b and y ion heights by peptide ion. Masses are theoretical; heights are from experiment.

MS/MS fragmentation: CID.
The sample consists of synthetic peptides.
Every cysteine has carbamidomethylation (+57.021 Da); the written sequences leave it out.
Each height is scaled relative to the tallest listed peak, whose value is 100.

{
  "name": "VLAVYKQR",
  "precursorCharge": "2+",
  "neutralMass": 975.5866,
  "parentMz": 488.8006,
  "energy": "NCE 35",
  "data": [[175.12,3,"y1"],[213.16,23,"b2"],[284.20,21,"b3"],[297.67,7,"y4++"],[303.18,11,"y2"],[337.72,1,"b6++"],[347.21,8,"y5++"],[382.72,100,"y6++"],[383.27,100,"b4"],[431.27,17,"y3"],[439.27,45,"y7++"],[546.33,3,"b5"],[594.34,65,"y4"],[674.42,2,"b6"],[693.40,30,"y5"],[764.44,68,"y6"],[802.48,3,"b7"],[877.53,2,"y7"]]
}

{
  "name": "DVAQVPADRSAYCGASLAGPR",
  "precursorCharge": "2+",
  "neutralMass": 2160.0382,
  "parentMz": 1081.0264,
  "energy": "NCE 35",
  "data": [[329.19,1,"y3"],[400.23,2,"y4"],[414.20,2,"b4"],[513.27,3,"b5"],[513.31,3,"y5"],[520.26,2,"b10++"],[526.25,1,"y10++"],[600.35,4,"y6"],[605.29,1,"y12++"],[610.32,1,"b6"],[671.38,1,"y7"],[681.36,1,"b7"],[683.34,100,"y13++"],[717.33,1,"b13++"],[728.40,5,"y8"],[776.37,1,"y15++"],[781.36,1,"b15++"],[796.38,1,"b8"],[824.87,12,"b16++"],[824.90,12,"y16++"],[874.43,7,"y17++"],[881.41,1,"b17++"],[888.44,5,"y9"],[938.46,4,"y18++"],[952.48,4,"b9"],[973.98,7,"y19++"],[993.97,1,"b20++"],[1023.51,94,"y20++"],[1039.52,3,"b10"],[1051.50,8,"y10"],[1110.55,2,"b11"],[1122.54,7,"y11"],[1209.57,14,"y12"],[1273.62,3,"b12"],[1365.67,5,"y13"],[1433.65,2,"b13"],[1480.70,1,"y14"],[1490.67,1,"b14"],[1551.73,1,"y15"],[1561.71,2,"b15"],[1648.74,4,"b16"],[1648.79,4,"y16"],[1761.82,3,"b17"],[1832.86,4,"b18"],[1875.91,1,"y18"],[1889.88,2,"b19"],[1946.95,1,"y19"],[1986.93,1,"b20"]]
}

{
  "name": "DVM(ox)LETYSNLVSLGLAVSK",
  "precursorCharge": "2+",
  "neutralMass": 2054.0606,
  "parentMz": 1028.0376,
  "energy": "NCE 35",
  "data": [[333.21,7,"y3"],[362.14,5,"b3"],[404.25,15,"y4"],[437.27,7,"y9++"],[475.22,3,"b4"],[493.82,1,"y10++"],[517.33,9,"y5"],[574.36,60,"y6"],[594.35,1,"y12++"],[604.26,7,"b5"],[687.44,24,"y7"],[705.31,8,"b6"],[726.41,1,"y14++"],[774.47,100,"y8"],[847.47,1,"y16++"],[868.38,9,"b7"],[873.54,34,"y9"],[920.99,6,"y17++"],[955.41,11,"b8"],[970.52,2,"y18++"],[986.62,12,"y10"],[1069.45,2,"b9"],[1100.67,22,"y11"],[1182.53,28,"b10"],[1187.70,40,"y12"],[1281.60,53,"b11"],[1350.76,27,"y13"],[1368.64,9,"b12"],[1451.81,26,"y14"],[1481.72,21,"b13"],[1538.74,8,"b14"],[1580.85,10,"y15"],[1651.82,14,"b15"],[1693.94,4,"y16"],[1722.86,13,"b16"],[1821.93,24,"b17"],[1908.96,2,"b18"]]
}

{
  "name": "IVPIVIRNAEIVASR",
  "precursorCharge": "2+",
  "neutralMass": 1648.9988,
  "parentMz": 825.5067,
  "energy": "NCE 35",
  "data": [[262.15,2,"y2"],[310.21,14,"b3"],[333.19,7,"y3"],[396.28,3,"b7++"],[423.30,12,"b4"],[430.24,2,"y8++"],[432.26,12,"y4"],[453.30,3,"b8++"],[508.29,5,"y9++"],[522.36,9,"b5"],[545.34,83,"y5"],[553.34,14,"b10++"],[609.88,1,"b11++"],[614.36,8,"y11++"],[635.45,8,"b6"],[659.42,5,"b12++"],[674.38,14,"y6"],[719.43,100,"y13++"],[738.45,8,"b14++"],[745.42,100,"y7"],[768.96,19,"y14++"],[791.55,32,"b7"],[859.46,52,"y8"],[905.59,5,"b8"],[976.63,13,"b9"],[1015.56,3,"y9"],[1105.67,87,"b10"],[1128.65,5,"y10"],[1218.76,16,"b11"],[1317.83,14,"b12"],[1340.80,1,"y12"],[1388.86,9,"b13"],[1437.85,1,"y13"],[1475.89,20,"b14"]]
}

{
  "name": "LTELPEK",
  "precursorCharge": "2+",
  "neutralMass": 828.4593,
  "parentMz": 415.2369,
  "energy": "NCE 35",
  "data": [[147.11,1,"y1"],[215.14,31,"b2"],[276.16,1,"y2"],[308.17,1,"y5++"],[344.18,4,"b3"],[358.69,2,"y6++"],[373.21,12,"y3"],[457.27,5,"b4"],[486.29,12,"y4"],[554.32,1,"b5"],[615.33,100,"y5"],[683.36,2,"b6"],[716.38,24,"y6"]]
}

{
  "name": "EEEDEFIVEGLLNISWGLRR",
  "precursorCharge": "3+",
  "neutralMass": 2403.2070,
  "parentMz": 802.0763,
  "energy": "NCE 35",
  "data": [[251.17,1,"y4++"],[259.09,1,"b2"],[331.22,1,"y2"],[344.21,2,"y5++"],[387.72,2,"y6++"],[388.14,2,"b3"],[444.26,2,"y7++"],[444.30,2,"y3"],[501.29,5,"y8++"],[501.33,5,"y4"],[503.16,4,"b4"],[557.83,5,"y9++"],[614.37,23,"y10++"],[632.20,2,"b5"],[642.88,32,"y11++"],[687.40,4,"y5"],[707.40,44,"y12++"],[756.94,100,"y13++"],[774.44,9,"y6"],[813.48,79,"y14++"],[887.01,95,"y15++"],[887.52,95,"y7"],[892.36,2,"b7"],[951.53,23,"y16++"],[991.43,2,"b8"],[1001.56,4,"y8"],[1009.05,29,"y17++"],[1073.57,23,"y18++"],[1114.65,2,"y9"],[1115.55,3,"b19++"],[1120.47,3,"b9"],[1138.09,2,"y19++"],[1177.49,1,"b10"],[1227.73,1,"y10"],[1284.75,1,"y11"],[1290.57,1,"b11"],[1413.80,1,"y12"],[1512.86,1,"y13"]]
}

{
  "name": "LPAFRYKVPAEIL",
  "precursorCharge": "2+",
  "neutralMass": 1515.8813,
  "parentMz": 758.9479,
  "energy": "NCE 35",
  "data": [[211.14,1,"b2"],[245.19,1,"y2"],[282.18,1,"b3"],[374.23,1,"y3"],[385.24,1,"y7++"],[429.25,1,"b4"],[438.76,1,"b7++"],[445.27,1,"y4"],[488.29,2,"b8++"],[536.82,2,"b9++"],[542.32,39,"y5"],[544.83,1,"y9++"],[572.34,5,"b10++"],[585.35,5,"b5"],[618.36,2,"y10++"],[636.86,61,"b11++"],[641.39,10,"y6"],[653.88,2,"y11++"],[693.40,53,"b12++"],[702.41,20,"y12++"],[748.41,2,"b6"],[769.48,1,"y7"],[876.51,22,"b7"],[932.55,2,"y8"],[975.58,100,"b8"],[1072.63,1,"b9"],[1088.65,9,"y9"],[1143.67,4,"b10"],[1235.71,2,"y10"],[1272.71,5,"b11"],[1306.75,2,"y11"],[1385.79,1,"b12"],[1403.80,1,"y12"]]
}

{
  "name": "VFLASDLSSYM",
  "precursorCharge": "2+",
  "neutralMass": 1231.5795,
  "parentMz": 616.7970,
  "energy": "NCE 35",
  "data": [[247.14,17,"b2"],[313.12,37,"y2"],[360.23,18,"b3"],[400.15,23,"y3"],[431.27,26,"b4"],[487.19,79,"y4"],[518.30,28,"b5"],[600.27,32,"y5"],[633.32,15,"b6"],[715.30,38,"y6"],[746.41,100,"b7"],[802.33,45,"y7"],[833.44,47,"b8"],[873.37,29,"y8"],[920.47,30,"b9"],[986.45,12,"y9"],[1083.54,91,"b10"]]
}

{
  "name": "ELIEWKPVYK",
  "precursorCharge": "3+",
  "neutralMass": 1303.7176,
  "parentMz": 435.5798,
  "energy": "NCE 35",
  "data": [[147.11,5,"y1"],[205.13,1,"y3++"],[243.13,5,"b2"],[253.65,9,"y4++"],[310.18,16,"y2"],[317.70,74,"y5++"],[356.22,1,"b3"],[400.22,2,"b6++"],[409.24,1,"y3"],[410.74,54,"y6++"],[475.26,100,"y7++"],[485.26,1,"b4"],[498.28,1,"b8++"],[506.30,20,"y4"],[531.80,14,"y8++"],[579.81,3,"b9++"],[588.34,2,"y9++"],[634.39,1,"y5"],[671.34,1,"b5"],[799.43,1,"b6"],[820.47,1,"y6"]]
}

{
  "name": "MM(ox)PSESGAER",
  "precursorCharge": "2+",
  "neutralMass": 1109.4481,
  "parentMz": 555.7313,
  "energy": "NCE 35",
  "data": [[175.12,1,"y1"],[260.13,1,"y5++"],[279.08,30,"b2"],[304.16,1,"y2"],[324.65,1,"y6++"],[368.17,1,"y7++"],[375.20,1,"y3"],[376.14,1,"b3"],[416.69,8,"y8++"],[432.22,1,"y4"],[463.17,1,"b4"],[490.21,5,"y9++"],[519.25,3,"y5"],[592.21,1,"b5"],[648.29,2,"y6"],[679.24,1,"b6"],[735.33,1,"y7"],[736.26,1,"b7"],[807.30,1,"b8"],[832.38,100,"y8"],[936.34,1,"b9"],[979.41,1,"y9"]]
}